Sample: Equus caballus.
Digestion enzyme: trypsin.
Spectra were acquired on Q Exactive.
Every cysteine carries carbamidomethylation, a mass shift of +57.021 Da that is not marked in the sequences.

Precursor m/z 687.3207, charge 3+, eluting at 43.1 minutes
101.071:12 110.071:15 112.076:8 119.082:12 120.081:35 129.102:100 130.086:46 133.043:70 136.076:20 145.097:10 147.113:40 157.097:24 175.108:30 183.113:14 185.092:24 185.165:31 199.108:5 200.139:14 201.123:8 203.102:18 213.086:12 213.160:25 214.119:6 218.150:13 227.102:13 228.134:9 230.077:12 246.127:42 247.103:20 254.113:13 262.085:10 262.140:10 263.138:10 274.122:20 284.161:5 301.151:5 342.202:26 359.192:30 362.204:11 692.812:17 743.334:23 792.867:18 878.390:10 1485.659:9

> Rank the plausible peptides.
  TTCLVTCDEGYRLEGSAK - 99%

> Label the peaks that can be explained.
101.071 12 ?
110.071 15 ?
112.076 8 ?
119.082 12 ?
120.081 35 ?
129.102 100 y1-H2O
130.086 46 y1-NH3
133.043 70 imm(C(cam))
136.076 20 imm(Y)
145.097 10 ?
147.113 40 y1
157.097 24 ?
175.108 30 a2
183.113 14 ?
185.092 24 b2-H2O
185.165 31 ?
199.108 5 ?
200.139 14 y2-H2O
201.123 8 y2-NH3
203.102 18 b2
213.086 12 ?
213.160 25 ?
214.119 6 ?
218.150 13 y2
227.102 13 ?
228.134 9 ?
230.077 12 ?
246.127 42 y5(2+)
247.103 20 ?
254.113 13 ?
262.085 10 ?
262.140 10 ?
263.138 10 ?
274.122 20 ?
284.161 5 ?
301.151 5 ?
342.202 26 ?
359.192 30 ?
362.204 11 y4
692.812 17 y12(2+)
743.334 23 y13(2+)
792.867 18 y14(2+)
878.390 10 b15(2+)
1485.659 9 y13

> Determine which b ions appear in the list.
b2 and b15.